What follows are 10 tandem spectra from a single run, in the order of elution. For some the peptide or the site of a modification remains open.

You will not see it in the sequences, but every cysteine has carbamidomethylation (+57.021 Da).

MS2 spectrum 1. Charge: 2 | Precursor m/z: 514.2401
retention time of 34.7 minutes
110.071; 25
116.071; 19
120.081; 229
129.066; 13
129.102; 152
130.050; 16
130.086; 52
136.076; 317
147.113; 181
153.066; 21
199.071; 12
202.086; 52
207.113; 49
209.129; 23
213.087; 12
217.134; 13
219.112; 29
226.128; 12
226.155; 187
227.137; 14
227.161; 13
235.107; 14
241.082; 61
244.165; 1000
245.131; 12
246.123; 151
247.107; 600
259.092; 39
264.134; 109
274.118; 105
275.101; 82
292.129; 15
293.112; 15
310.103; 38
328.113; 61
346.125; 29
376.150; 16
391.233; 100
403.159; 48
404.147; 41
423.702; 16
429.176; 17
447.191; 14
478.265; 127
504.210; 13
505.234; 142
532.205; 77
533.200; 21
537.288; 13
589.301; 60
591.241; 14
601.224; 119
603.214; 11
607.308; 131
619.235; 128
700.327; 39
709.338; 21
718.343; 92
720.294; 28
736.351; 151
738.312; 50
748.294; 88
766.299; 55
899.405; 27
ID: QYEESFPK, 99%
Error: -0.2 ppm; Residues the ladder does not order: none
Labelled peaks: 147.113 = y1 | 244.165 = y2 | 391.233 = y3 | 478.265 = y4 | 607.308 = y5 | 736.351 = y6 | 899.405 = y7 | 292.129 = b2 | 129.102 = y1-H2O | 130.086 = y1-NH3 | 226.155 = y2-H2O | 227.137 = y2-NH3 | 589.301 = y5-H2O | 718.343 = y6-H2O | 274.118 = b2-H2O | 275.101 = b2-NH3 | 403.159 = b3-H2O | 404.147 = b3-NH3 | 532.205 = b4-H2O | 619.235 = b5-H2O | 766.299 = b6-H2O | 264.134 = a2 | 505.234 = prec-H2O(2+) | 207.113 = int(SF-CO) | 235.107 = int(SF) | 241.082 = int(EE-H2O) | 259.092 = int(EE) | 293.112 = int(YE) | 328.113 = int(EES-H2O) | 346.125 = int(EES) | 120.081 = immonium F | 136.076 = immonium Y

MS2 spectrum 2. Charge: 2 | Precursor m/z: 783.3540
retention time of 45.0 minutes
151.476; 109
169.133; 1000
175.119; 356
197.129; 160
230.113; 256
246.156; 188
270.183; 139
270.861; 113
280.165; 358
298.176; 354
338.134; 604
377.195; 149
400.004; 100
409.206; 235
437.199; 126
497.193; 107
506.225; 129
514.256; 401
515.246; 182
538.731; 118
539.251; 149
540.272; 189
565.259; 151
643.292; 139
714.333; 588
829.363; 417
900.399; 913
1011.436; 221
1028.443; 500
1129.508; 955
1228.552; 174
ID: [Gln->pyro-Glu]-QEPVTQADAEHMAR, 98%
Error: -0.4 ppm; Residues the ladder does not order: Q1-P3
Labelled peaks: 175.119 = y1 | 246.156 = y2 | 377.195 = y3 | 514.256 = y4 | 643.292 = y5 | 714.333 = y6 | 829.363 = y7 | 900.399 = y8 | 1028.443 = y9 | 1129.508 = y10 | 565.259 = y10(2+) | 1228.552 = y11 | 338.134 = b3 | 437.199 = b4 | 1011.436 = y9-NH3 | 506.225 = y9-NH3(2+) | 409.206 = a4 | 169.133 = int(PV-CO) | 197.129 = int(PV) | 230.113 = int(TQ) | 280.165 = int(PVT-H2O) | 298.176 = int(PVT)

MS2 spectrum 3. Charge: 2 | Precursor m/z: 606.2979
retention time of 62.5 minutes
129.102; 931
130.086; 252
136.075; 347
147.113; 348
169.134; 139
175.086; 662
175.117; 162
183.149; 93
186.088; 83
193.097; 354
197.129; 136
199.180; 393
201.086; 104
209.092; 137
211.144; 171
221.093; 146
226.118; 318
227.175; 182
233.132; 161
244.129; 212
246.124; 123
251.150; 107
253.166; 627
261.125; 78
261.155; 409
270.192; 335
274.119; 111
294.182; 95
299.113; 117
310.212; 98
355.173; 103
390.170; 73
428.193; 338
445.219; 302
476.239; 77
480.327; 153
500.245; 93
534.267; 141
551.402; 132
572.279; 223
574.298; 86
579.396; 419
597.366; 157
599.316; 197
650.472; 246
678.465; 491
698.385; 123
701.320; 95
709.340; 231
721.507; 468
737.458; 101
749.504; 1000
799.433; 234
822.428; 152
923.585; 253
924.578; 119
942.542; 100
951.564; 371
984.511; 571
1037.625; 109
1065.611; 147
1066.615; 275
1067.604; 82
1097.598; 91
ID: M[Oxidation]LELHSYFR, 90%
Error: +0.6 ppm; Residues the ladder does not order: M1-L2, S6-F8
Labelled peaks: 175.117 = y1 | 572.279 = y4 | 709.340 = y5 | 355.173 = y5(2+) | 822.428 = y6 | 476.239 = y7(2+) | 261.125 = b2 | 390.170 = b3 | 197.129 = b2-CH4SO | 233.132 = a2 | 574.298 = prec-CH4SO(2+) | 136.075 = immonium Y

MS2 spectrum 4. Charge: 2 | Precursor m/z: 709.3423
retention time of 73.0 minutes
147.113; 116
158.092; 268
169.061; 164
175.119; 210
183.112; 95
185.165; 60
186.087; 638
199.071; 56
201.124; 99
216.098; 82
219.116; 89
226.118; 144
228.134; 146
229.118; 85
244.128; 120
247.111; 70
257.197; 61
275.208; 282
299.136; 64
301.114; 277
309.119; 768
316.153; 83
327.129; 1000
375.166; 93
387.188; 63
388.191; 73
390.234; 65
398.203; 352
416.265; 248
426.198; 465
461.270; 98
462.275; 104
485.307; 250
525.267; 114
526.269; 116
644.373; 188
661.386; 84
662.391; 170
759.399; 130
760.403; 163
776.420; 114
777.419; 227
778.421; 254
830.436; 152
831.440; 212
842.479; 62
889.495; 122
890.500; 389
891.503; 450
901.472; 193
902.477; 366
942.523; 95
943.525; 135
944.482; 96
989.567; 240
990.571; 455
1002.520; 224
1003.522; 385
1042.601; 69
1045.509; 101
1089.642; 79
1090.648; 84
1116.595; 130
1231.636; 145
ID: DKETGYFTIMGR, 90%
Error: -0.5 ppm; Residues the ladder does not order: D1-K2, G5-G11
Labelled peaks: 175.119 = y1 | 944.482 = y8 | 1045.509 = y9 | 244.128 = b2 | 158.092 = y1-NH3 | 226.118 = b2-H2O

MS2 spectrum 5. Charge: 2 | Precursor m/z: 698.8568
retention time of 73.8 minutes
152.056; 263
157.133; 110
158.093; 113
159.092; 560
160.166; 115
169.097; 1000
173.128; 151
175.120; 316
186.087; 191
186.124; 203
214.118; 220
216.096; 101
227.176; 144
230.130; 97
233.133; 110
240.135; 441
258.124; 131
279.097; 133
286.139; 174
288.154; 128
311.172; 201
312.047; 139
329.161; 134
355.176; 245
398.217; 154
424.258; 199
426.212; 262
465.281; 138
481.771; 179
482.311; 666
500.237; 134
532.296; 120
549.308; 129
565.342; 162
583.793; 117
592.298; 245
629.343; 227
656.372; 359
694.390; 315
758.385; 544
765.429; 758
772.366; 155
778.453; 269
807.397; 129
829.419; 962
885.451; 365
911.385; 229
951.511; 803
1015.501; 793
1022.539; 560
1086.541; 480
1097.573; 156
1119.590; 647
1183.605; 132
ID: AAAPAWAEM[Oxidation]PPLR, 99%
Error: +1.5 ppm; Residues the ladder does not order: P10-L12
Labelled peaks: 175.120 = y1 | 482.311 = y4 | 629.343 = y5 | 758.385 = y6 | 829.419 = y7 | 1015.501 = y8 | 1086.541 = y9 | 1183.605 = y10 | 592.298 = y10(2+) | 214.118 = b3 | 311.172 = b4 | 158.093 = y1-NH3 | 465.281 = y4-NH3 | 565.342 = y5-CH4SO | 694.390 = y6-CH4SO | 765.429 = y7-CH4SO | 1022.539 = y9-CH4SO | 1119.590 = y10-CH4SO | 583.793 = y10-NH3(2+) | 186.124 = a3 | 240.135 = int(AAP) | 329.161 = int(AWA) | 355.176 = int(PAW) | 426.212 = int(APAW) | 159.092 = immonium W

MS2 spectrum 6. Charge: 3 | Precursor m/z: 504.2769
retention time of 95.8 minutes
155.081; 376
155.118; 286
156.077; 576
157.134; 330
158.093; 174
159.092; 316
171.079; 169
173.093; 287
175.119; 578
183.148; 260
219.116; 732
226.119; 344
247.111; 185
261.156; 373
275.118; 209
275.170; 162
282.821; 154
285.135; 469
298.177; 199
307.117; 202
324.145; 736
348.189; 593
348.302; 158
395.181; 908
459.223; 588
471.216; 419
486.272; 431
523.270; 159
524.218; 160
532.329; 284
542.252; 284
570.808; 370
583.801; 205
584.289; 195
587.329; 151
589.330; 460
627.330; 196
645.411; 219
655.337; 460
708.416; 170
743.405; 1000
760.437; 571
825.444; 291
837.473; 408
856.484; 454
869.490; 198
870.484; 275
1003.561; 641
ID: IAWHFIGPLQSNK, 99%
Error: -0.2 ppm; Residues the ladder does not order: I1-W3, L9-Q10, N12-K13
Labelled peaks: 261.156 = y2 | 348.189 = y3 | 589.330 = y5 | 743.405 = y7 | 856.484 = y8 | 1003.561 = y9 | 570.808 = y10(2+) | 655.337 = b5 | 825.444 = b7 | 459.223 = y4-NH3 | 157.134 = a2 | 395.181 = int(AWH) | 471.216 = int(WHF) | 542.252 = int(AWHF) | 159.092 = immonium W

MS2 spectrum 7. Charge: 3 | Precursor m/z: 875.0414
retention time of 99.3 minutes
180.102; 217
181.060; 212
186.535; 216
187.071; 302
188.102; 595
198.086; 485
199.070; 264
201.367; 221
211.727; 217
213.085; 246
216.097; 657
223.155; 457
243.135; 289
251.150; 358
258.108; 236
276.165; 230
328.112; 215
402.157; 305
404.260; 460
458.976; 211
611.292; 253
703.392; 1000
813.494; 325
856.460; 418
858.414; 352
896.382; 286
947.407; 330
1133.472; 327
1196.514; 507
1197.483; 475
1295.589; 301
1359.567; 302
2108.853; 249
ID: NTEGLLM[Oxidation]TDSWYWDM[Oxidation]NDDTRK, 90%
Error: +0.8 ppm; Residues the ladder does not order: N1-T2, E3-G4, L6-W11, W13-D18, T19-K21
Labelled peaks: 404.260 = y3 | 1196.514 = y9 | 1359.567 = y10 | 2108.853 = y16 | 216.097 = b2 | 402.157 = b4 | 198.086 = b2-H2O | 199.070 = b2-NH3 | 328.112 = b3-NH3 | 611.292 = b6-NH3 | 858.414 = b8-H2O | 188.102 = a2 | 187.071 = int(EG)

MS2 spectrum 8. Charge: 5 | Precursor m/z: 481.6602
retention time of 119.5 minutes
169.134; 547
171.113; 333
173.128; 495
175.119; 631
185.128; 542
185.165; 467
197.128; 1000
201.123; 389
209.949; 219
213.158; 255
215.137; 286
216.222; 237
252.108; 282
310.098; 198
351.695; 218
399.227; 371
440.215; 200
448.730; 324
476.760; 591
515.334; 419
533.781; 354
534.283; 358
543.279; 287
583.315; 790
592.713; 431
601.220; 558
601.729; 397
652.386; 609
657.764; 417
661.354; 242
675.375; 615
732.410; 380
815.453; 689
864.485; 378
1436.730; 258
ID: QLGDDKDAVLALVNHYHNLLR, 90%
Error: -0.5 ppm; Residues the ladder does not order: Q1-L10, A11-L12, N18-L20
Labelled peaks: 175.119 = y1 | 515.334 = y4 | 652.386 = y5 | 815.453 = y6 | 476.760 = y7(2+) | 533.781 = y8(2+) | 583.315 = y9(2+) | 675.375 = y11(2+) | 661.354 = b13-NH3(2+) | 399.227 = int(DAVL) | 534.283 = y8(2+) 13C

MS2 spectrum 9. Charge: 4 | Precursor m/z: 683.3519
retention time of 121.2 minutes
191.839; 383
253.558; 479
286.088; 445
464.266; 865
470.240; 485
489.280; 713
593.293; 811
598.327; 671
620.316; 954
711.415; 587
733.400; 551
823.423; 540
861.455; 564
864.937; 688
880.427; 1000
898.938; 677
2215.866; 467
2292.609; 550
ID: RLNVDLIDM[Oxidation]GVVRDDPEALEAAFR, 60% or KVETYLKDYDTNGLDIQIMSQVR with an M+1 precursor, 15%
Labelled peaks under the best match: 464.266 = y4 | 593.293 = y5 | 598.327 = b5 | 711.415 = b6

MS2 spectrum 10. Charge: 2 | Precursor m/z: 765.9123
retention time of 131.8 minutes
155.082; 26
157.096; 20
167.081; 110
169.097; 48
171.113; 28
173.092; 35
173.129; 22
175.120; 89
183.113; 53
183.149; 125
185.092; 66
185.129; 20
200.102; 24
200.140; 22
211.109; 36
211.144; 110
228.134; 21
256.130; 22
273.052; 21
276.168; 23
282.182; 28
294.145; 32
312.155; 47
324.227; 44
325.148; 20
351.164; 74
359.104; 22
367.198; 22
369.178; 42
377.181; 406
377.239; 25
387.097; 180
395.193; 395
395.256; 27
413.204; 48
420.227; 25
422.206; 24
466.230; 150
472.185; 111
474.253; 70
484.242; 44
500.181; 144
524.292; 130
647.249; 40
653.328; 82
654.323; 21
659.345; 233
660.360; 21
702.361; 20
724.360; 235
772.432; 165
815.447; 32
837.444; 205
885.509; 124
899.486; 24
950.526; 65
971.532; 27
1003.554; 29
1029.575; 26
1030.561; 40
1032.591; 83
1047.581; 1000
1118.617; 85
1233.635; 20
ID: [Gln->pyro-Glu]-QVTTAPLLAETFTR, 99%
Error: +0.7 ppm; Residues the ladder does not order: Q1-V2, T11-F12
Labelled peaks: 175.120 = y1 | 276.168 = y2 | 524.292 = y4 | 653.328 = y5 | 724.360 = y6 | 837.444 = y7 | 950.526 = y8 | 1047.581 = y9 | 1118.617 = y10 | 211.109 = b2 | 312.155 = b3 | 413.204 = b4 | 484.242 = b5 | 1029.575 = y9-H2O | 1030.561 = y9-NH3 | 294.145 = b3-H2O | 395.193 = b4-H2O | 466.230 = b5-H2O | 183.113 = a2 | 155.082 = int(TA-H2O) | 169.097 = int(AP) | 173.092 = int(TA) | 183.149 = int(PL-CO) | 185.129 = int(LA) | 211.144 = int(PL) | 282.182 = int(APL) | 324.227 = int(PLL)

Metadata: Species of origin: Cupriavidus metallidurans CH34. Cupriavidus metallidurans CH34 and its plasmid-free derivative AE104 were challenged with a toxic metal mix or starved of metals with EDTA and compared with untreated controls. Label-free bottom-up proteomics measured the proteome changes after 3 hours (1.5 cell duplications), in soluble and membrane fractions. Experimental condition: medium: Tris-buffered mineral salt medium with sodium gluconate. For digestion, trypsin was used. Instrument: Orbitrap Exploris 480, HCD.